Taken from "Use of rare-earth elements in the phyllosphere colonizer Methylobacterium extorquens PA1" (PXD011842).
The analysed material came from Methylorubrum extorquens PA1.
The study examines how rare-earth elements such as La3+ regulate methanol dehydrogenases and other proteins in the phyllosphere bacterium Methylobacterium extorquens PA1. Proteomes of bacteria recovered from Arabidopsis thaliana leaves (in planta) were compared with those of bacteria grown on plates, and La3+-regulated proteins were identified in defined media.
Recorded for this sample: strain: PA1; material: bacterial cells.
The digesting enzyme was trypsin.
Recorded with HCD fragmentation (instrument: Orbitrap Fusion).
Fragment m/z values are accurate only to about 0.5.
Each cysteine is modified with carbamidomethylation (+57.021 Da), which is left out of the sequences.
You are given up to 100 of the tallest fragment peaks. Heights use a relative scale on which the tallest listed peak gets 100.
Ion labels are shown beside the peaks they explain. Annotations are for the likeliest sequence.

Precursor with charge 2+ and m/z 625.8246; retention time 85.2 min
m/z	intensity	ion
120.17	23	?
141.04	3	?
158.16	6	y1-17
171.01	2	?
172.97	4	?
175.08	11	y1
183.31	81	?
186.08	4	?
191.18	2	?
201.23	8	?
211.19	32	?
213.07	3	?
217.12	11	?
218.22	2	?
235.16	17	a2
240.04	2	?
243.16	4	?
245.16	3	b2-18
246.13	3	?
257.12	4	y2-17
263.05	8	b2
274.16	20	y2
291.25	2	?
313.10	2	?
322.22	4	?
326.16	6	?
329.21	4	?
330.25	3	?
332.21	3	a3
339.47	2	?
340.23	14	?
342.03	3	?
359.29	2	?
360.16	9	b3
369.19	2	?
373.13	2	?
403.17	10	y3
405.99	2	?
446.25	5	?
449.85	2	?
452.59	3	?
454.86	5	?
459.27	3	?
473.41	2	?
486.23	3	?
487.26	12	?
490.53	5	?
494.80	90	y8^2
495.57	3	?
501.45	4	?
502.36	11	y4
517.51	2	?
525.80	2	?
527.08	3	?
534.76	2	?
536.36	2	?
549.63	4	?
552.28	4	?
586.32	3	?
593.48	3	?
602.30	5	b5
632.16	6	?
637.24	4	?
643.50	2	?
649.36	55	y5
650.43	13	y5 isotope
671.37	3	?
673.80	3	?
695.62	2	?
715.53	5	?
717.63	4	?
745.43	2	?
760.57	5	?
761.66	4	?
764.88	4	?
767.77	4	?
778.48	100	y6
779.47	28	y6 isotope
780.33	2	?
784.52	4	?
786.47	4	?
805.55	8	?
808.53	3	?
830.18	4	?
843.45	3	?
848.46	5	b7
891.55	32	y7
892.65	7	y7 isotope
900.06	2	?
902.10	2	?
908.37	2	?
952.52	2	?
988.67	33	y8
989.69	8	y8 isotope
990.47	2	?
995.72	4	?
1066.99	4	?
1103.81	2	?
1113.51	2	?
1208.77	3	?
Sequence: FDPIEFVEVR
Reliability: 99%
Mods: none; Elemental formula: C59H87N13O17; Calculated mass: 1249.6343 Da; Share of listed intensity explained: 54%; Backbone bonds with an ion: 8 of 9; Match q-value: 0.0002; Observed mass: 1249.635 Da; Order taken from the database: F1-D2